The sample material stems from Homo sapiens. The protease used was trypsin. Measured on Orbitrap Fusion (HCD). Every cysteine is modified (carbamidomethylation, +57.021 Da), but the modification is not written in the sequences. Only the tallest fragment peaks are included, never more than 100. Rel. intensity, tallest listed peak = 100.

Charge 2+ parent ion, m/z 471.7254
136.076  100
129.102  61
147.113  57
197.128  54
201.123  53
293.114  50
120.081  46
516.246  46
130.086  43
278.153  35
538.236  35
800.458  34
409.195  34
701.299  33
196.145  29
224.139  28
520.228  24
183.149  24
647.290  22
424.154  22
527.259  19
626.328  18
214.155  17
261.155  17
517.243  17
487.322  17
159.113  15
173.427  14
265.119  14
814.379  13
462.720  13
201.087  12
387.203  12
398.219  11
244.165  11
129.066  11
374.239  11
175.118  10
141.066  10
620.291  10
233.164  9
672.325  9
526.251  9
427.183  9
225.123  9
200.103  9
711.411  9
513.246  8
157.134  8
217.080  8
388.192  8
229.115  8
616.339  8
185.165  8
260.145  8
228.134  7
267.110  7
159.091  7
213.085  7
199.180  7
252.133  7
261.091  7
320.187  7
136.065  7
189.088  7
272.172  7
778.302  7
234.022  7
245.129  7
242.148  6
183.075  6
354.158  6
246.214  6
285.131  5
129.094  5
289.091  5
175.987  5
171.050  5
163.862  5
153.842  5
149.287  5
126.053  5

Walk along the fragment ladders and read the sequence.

With m/z 471.7254 and charge 2+, the precursor has a neutral mass of 941.436 Da.

Stepping through the y ions from the C-terminus, beginning from water plus a proton (19.018):
y1 147.113: +128.095 = K
y2 278.153: +131.040 = M
y3 409.195: +131.042 = M
y4 538.236: +129.041 = E
y5 701.299: +163.063 = Y
y6 814.379: +113.080 = L/I
Final y -> MH+: 128.06 = Q

Sequence matched: QLYEMMK (theoretical mass 941.435 Da). Caveat: nothing in these steps tells L from I.

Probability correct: 99%
Labelled peaks:
129.102	y1-H2O+
130.086	y1-NH3+
136.076	imm Y
147.113	y1+
214.155	a2+
224.139	b2-H2O+
225.123	b2-NH3+
242.148	b2+
260.145	y2-H2O+
278.153	y2+
387.203	b3-H2O+
388.192	b3-NH3+
409.195	y3+
424.154	internal YEM
462.720	precursor-H2O++
516.246	b4-H2O+
520.228	y4-H2O+
538.236	y4+
647.290	b5-H2O+
701.299	y5+
814.379	y6+